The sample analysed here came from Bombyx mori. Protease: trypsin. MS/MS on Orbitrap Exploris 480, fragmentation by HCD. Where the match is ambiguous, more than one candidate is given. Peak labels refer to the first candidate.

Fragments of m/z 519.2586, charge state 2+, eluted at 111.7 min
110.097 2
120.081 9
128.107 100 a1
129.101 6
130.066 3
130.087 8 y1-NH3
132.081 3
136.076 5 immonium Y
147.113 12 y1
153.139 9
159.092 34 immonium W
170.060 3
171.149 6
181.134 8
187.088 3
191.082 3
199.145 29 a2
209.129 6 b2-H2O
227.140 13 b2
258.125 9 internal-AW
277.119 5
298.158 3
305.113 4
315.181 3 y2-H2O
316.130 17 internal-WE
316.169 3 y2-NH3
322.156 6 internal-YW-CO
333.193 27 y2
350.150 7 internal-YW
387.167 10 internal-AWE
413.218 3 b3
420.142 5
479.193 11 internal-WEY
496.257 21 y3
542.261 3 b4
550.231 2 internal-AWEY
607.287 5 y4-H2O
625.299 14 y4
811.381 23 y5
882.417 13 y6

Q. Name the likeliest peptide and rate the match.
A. (ac)-LAWEYWK (0.85) / something unlisted (0.15)

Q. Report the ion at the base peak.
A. That's a1 at m/z 128.107, in other words the first residue (L), charge 1+, minus CO.